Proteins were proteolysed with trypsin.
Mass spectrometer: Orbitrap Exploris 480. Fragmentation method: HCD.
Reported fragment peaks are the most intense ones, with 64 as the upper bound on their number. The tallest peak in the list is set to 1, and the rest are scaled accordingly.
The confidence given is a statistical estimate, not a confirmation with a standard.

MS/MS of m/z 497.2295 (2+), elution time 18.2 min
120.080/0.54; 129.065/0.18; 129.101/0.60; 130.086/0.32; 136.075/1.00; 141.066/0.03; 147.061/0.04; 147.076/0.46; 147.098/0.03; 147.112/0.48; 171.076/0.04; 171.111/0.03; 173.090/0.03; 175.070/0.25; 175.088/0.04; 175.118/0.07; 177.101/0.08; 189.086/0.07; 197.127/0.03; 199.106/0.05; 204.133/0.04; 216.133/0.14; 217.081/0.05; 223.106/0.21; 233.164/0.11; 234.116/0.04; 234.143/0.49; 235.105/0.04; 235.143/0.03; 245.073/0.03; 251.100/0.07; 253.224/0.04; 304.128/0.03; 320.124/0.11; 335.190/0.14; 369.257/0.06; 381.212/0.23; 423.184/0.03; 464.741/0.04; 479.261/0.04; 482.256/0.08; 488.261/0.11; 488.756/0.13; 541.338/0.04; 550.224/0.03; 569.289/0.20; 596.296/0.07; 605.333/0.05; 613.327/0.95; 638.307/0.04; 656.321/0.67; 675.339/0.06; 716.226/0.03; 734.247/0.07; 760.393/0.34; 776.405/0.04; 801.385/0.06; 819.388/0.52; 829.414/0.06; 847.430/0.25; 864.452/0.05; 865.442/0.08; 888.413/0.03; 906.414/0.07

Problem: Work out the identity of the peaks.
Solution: y1 +K 147.112 | y2 +S 234.143 | y3 +T 335.190 | y4 +F 482.256 | y5 +S 569.289 | y6 +S 656.321 | y7 +Y 819.388 | y8 +S 906.414 | b2 +SS 175.070 | y1-H2O 129.101 | y1-NH3 130.086 | y2-H2O 216.133 | y6-H2O 638.307 | b3-H2O 320.124 | a2 147.076 | internal TS-H2O 171.076 | internal TS 189.086 | internal SY-CO 223.106 | internal SF 235.105 | internal SY 251.100 | internal SSFT 423.184 | immonium F 120.080 | immonium Y 136.075

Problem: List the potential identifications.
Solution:
* SSYSSFTSK, 0.99

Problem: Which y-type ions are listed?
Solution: y1, y2, y3, y4, y5, y6, y7 and y8.